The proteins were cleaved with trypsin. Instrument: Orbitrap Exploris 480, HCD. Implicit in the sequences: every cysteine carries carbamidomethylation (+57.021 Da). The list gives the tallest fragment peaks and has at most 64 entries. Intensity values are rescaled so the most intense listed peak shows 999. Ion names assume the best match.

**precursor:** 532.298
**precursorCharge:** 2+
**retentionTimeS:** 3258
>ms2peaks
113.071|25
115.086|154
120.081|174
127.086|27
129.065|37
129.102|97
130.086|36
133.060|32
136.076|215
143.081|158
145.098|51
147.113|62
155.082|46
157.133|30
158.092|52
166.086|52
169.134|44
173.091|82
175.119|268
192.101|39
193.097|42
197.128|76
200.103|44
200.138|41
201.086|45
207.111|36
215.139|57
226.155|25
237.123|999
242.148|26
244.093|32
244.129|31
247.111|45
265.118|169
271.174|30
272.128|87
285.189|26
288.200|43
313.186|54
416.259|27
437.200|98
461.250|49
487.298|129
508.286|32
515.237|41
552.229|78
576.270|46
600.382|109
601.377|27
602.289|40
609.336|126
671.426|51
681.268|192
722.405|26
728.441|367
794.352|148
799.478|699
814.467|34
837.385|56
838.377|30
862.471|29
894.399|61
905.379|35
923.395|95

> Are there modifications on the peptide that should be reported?
No, nothing to report.

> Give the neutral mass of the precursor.
M = (m/z − 1.00728) × 2 = 1062.581 Da.

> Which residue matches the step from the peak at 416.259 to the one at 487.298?
A residue mass of 71.037, that of alanine (A), matches the observed gap of 71.039.

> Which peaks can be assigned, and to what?
y1 (175.119); y2 (288.200); y3 (416.259); y4 (487.298); y5 (600.382); y6 (671.426); y7 (728.441); y8 (799.478); b2 (265.118); y1-NH3 (158.092); y2-NH3 (271.174); b2-H2O (247.111); a2 (237.123); internal AG (129.065); internal AQ (200.103); internal QI (242.148); internal IAQ (313.186); imm. Y (136.076)

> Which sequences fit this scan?
TYAGAIAQIR
Match confidence: 99%
Probably co-isolated: AAEIEDMMR/2 at m/z 533.24, with b2 (143.081); y3 (437.200); y4 (552.229); y5 (681.268); y6 (794.352); y7 (923.395)